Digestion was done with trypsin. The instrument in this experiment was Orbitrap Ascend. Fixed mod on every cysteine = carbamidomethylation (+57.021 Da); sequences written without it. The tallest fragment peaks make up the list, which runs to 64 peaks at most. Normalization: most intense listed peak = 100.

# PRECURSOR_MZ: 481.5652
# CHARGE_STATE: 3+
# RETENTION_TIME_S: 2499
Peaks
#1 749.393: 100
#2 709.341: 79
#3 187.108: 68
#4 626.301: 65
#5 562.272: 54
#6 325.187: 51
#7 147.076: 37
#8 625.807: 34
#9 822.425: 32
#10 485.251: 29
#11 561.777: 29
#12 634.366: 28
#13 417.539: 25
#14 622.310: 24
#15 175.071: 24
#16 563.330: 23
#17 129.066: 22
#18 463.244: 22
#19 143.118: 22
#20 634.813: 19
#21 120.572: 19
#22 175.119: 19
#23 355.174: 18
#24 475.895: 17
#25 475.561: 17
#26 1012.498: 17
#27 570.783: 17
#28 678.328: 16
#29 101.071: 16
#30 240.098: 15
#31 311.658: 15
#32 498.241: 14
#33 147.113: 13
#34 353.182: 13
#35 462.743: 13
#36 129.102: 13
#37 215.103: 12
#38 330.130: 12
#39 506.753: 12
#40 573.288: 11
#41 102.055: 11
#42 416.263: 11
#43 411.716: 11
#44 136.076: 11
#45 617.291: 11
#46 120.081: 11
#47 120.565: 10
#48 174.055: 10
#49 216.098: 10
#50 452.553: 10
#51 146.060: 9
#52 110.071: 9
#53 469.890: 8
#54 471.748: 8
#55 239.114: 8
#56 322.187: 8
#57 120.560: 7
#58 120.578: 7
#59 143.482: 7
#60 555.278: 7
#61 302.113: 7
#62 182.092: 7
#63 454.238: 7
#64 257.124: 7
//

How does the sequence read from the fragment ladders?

Precursor at m/z 481.5652 and 3+, hence neutral mass 1441.674 Da.

y series, C-terminal residue first, counted from water plus a proton (19.018):
y1 175.119: +156.101 = R
y2 322.187: +147.068 = F
y3 485.251: +163.064 = Y
y4 622.310: +137.059 = H
y5 709.341: +87.031 = S
y6 822.425: +113.084 = L/I
y7 1012.498: +190.073 = W(+3.99)
From the last y ion to the whole peptide (MH+): 430.18 = a stretch that the mass alone does not identify

Combined: [430.18 Da]W(+3.99)LSHYFR. These steps give only the mass of each gap. Read L as L or I.

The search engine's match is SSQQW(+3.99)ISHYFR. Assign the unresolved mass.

430.18 = SSQQ (calculated 430.181)
Peptide mass: 1441.674 Da (calculated).

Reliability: 0.90
Ion assignments:
| m/z | ion |
|---|---|
| 709.341 | y5 |
| 626.301 | y9-NH3²⁺ |
| 562.272 | y8-NH3²⁺ |
| 147.076 | a2 |
| 625.807 | y9-H2O²⁺ |
| 822.425 | y6 |
| 485.251 | y3 |
| 561.777 | y8-H2O²⁺ |
| 622.310 | y4 |
| 175.071 | b2 |
| 634.813 | y9²⁺ |
| 175.119 | y1 |
| 355.174 | y5²⁺ |
| 475.895 | precursor-H2O³⁺+i |
| 475.561 | precursor-H2O³⁺ |
| 1012.498 | y7 |
| 570.783 | y8²⁺ |
| 678.328 | y10²⁺ |
| 101.071 | imm Q |
| 311.658 | y4²⁺ |
| 498.241 | y7-NH3²⁺ |
| 506.753 | y7²⁺ |
| 411.716 | y6²⁺ |
| 136.076 | imm Y |
| 120.081 | imm F |
| 216.098 | SQ internal |
| 452.553 | y10³⁺ |
| 110.071 | imm H |
| 322.187 | y2 |
| 257.124 | QQ internal |